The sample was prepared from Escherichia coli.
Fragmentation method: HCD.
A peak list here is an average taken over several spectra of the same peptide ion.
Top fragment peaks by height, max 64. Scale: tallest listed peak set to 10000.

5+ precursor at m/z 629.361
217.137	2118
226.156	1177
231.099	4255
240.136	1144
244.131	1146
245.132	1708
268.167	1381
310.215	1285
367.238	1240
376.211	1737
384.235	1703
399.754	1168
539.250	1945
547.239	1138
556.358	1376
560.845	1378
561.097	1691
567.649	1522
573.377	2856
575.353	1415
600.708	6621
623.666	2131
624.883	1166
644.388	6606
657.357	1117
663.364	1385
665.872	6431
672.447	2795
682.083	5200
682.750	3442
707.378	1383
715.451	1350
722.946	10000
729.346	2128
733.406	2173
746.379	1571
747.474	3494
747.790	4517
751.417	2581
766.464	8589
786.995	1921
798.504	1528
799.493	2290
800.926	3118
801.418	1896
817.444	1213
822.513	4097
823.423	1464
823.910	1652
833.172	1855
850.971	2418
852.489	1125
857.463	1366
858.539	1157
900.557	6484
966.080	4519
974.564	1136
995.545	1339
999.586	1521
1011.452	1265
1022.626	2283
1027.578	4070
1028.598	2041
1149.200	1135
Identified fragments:
722.946  y13++
766.464  y22+++
600.708  y17+++
644.388  y18+++
900.557  y17++
682.083  y19+++
966.080  y18++
822.513  y15++
799.493  y23+++
1022.626  y19++
729.346  b8-H2O
217.137  internal LM-CO
786.995  y14++
833.172  y24+++
245.132  internal LM
798.504  y7
556.358  y10++
310.215  internal PVL
367.238  internal GPVL
226.156  internal KP
399.754  y7++
624.883  y11++
547.239  b6
1149.200  y22++
852.489  b26+++
Match: VSSSEGVTVGPVLMGVAKPVHVLTPIASVRR
ID confidence: very strong, 99%
Alternatives: nothing close
Modified residues: none; Elemental formula: C139H240N40O40S; Theoretical neutral mass: 3141.7696 Da; Matched intensity: 49%; Source protein: NADP-dependent malic enzyme (maeB, P76558); Residues: 712-742; Order not shown by the fragments: V1-G6, G10-V12, G15-V16, P19-V20, V22-T24, P25-I26, A27-R31